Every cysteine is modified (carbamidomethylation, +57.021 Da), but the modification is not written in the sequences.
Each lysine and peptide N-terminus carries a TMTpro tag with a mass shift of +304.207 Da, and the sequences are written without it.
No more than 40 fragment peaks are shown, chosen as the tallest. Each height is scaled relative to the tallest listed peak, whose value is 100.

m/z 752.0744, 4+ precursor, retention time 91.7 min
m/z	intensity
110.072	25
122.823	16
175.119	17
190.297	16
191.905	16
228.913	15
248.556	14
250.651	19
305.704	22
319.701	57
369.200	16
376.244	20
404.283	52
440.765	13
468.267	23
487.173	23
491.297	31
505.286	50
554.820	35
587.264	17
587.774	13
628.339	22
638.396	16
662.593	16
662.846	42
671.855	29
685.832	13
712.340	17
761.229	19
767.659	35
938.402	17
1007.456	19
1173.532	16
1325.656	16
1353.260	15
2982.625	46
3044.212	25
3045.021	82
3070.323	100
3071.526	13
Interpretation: VPHLEEVM[Oxidation]S[Phospho]PVTT[Phospho]PT[Phospho]DEDVGHR
Confidence: tentative, 40%
Alternatives: VPHLEEVM[Oxidation]SPVT[Phospho]T[Phospho]PT[Phospho]DEDVGHR, speculative, 35%; VPHLEEVM[Oxidation]S[Phospho]PVT[Phospho]TPT[Phospho]DEDVGHR, speculative, 15%; VPHLEEVM[Oxidation]S[Phospho]PVT[Phospho]T[Phospho]PTDEDVGHR, speculative, 5%
Same sequence; the site is what is uncertain.
Protein: Protein Aster-B (Gramd1b, Q80TI0)
Position in protein: 573-594
Protein's organism: Mus musculus
Measured neutral mass: 3004.268 Da
Assigned peaks for the leading candidate: 175.119 -> y1 +R; 369.200 -> y3 +GH; 468.267 -> y4 +V; 712.340 -> y6 +ED; 404.283 -> b1 +V; 638.396 -> b3 +PH; 319.701 -> b3²⁺; 376.244 -> b4²⁺ +L; 440.765 -> b5²⁺ +E; 505.286 -> b6²⁺ +E; 554.820 -> b7²⁺ +V; 628.339 -> b8²⁺ +M[Oxidation]; 1007.456 -> y9-H3PO4; 662.846 -> b9-H3PO4²⁺; 110.072 -> imm. H

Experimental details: The origin of the sample is Mus musculus. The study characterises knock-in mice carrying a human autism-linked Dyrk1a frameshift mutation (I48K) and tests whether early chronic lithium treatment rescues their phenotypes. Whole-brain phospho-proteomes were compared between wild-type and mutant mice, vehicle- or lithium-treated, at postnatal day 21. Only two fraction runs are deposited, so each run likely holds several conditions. Conditions of this sample: material: whole brain; time: postnatal day 21; extract: phosphopeptide immunoaffinity enrichment. The peptides come from proteins digested with trypsin. Recorded with HCD fragmentation (instrument: Orbitrap Fusion).